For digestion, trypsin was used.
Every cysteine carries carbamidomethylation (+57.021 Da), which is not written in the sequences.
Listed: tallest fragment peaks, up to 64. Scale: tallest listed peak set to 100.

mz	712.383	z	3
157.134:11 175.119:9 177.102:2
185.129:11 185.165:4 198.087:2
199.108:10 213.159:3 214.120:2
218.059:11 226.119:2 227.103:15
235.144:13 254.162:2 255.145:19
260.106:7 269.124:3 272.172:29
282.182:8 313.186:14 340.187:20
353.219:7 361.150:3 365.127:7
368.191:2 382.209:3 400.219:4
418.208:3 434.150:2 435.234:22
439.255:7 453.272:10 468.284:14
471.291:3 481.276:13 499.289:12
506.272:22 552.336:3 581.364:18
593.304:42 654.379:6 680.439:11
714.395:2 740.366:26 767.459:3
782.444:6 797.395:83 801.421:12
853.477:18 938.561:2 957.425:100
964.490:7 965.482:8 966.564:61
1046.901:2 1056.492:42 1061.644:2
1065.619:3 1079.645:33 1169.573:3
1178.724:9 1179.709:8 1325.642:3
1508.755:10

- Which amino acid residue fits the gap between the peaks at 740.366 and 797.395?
  A gap of 57.029 fits glycine (G), residue mass 57.021.

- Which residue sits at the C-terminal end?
  R = arginine.

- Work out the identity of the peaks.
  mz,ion
157.134,a2
175.119,y1
185.129,b2
185.165,internal IV-CO
199.108,internal PE-CO
213.159,internal IV
218.059,internal CG
227.103,internal PE
254.162,y2-H2O
255.145,y2-NH3
260.106,internal VC
272.172,y2
313.186,b3
340.187,internal PEI
365.127,internal CGF
382.209,b4-H2O
400.219,b4
418.208,y3-NH3
435.234,y3
453.272,internal PEII
468.284,internal KPEI
471.291,a5
481.276,b5-H2O
499.289,b5
506.272,y4
552.336,internal PEIIV
593.304,y5
740.366,y6
797.395,y7
853.477,b8
938.561,a9
957.425,y8
966.564,b9
1056.492,y9
1061.644,b10-H2O
1079.645,b10
1169.573,y10
1178.724,b11
1508.755,y13

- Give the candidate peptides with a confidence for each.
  {"IAQSVKPEIIVCGFSAYPR": "firm"}

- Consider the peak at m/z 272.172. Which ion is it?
  At m/z 272.172: y2, corresponding to the last 2 residues (PR), charge 1+.

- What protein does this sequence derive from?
  Serine hydroxymethyltransferase (glyA, P56089, Helicobacter pylori), residues 158 to 176.